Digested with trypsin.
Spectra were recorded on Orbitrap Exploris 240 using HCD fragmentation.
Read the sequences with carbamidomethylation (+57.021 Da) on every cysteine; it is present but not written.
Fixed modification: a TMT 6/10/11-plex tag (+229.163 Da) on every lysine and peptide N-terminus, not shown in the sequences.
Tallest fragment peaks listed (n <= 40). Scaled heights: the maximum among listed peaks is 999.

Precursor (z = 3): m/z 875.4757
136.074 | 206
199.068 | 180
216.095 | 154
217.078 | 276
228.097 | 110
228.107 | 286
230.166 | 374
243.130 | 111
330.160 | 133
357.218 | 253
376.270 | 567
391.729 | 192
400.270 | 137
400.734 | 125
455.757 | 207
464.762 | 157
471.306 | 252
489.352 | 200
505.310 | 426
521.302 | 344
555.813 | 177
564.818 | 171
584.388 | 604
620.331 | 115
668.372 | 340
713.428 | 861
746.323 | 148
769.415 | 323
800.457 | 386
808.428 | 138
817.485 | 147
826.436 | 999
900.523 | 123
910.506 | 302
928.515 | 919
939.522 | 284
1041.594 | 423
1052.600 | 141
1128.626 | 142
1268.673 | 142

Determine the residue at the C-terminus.
Lysine, K.

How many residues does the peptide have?
The peptide is 20 residues long.

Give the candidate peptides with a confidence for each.
* VAALESQISEVSELLGTYEK, probability 0.99

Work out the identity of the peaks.
136.074 immonium Y, 199.068 ES-H2O internal, 216.095 SQ internal, 217.078 ES internal, 230.166 cleaved tag, 243.130 LE internal, 330.160 LES internal, 376.270 y(1), 400.270 b(2), 471.306 b(3), 505.310 y(2), 584.388 b(4), 668.372 y(3), 713.428 b(5), 769.415 y(4), 800.457 b(6), 808.428 y(5)-H2O, 826.436 y(5), 900.523 a(7), 910.506 b(7)-H2O, 928.515 b(7), 939.522 y(6), 1041.594 b(8), 1052.600 y(7), 1128.626 b(9), 1268.673 y(9)